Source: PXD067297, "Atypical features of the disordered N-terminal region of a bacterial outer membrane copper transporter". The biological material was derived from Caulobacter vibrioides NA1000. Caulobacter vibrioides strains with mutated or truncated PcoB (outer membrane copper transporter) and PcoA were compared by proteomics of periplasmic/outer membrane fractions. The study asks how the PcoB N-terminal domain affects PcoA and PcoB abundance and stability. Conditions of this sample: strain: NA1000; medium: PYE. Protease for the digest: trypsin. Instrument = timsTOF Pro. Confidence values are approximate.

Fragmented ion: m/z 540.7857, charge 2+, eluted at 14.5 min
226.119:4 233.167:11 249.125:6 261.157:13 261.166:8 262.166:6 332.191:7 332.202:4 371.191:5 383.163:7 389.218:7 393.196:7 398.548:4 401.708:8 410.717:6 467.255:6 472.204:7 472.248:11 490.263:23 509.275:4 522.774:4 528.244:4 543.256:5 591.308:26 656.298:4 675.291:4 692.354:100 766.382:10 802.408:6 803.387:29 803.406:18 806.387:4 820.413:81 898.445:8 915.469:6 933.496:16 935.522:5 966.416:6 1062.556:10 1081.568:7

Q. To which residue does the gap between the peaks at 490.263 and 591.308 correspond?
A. The spacing of 101.045 matches threonine (T), whose residue mass is 101.048.

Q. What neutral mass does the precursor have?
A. The neutral mass is 1079.557 Da, from (m/z − 1.00728) × 2.

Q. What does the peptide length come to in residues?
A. A total of 10 residues.

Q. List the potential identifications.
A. FLQTTSAANK (confidence 99%)

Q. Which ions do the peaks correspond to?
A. 332.191 y3, 692.354 y7, 410.717 y8^2, 933.496 y9, 467.255 y9^2, 261.157 b2, 389.218 b3, 490.263 b4, 591.308 b5, 820.413 b8, 401.708 y8-H2O^2, 472.248 b4-H2O, 802.408 b8-H2O, 803.387 b8-NH3, 233.167 a2

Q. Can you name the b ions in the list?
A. b2, b3, b4, b5 and b8.

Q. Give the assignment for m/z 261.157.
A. At m/z 261.157 the ion is b2, which denotes the first 2 residues (FL), charge 1+.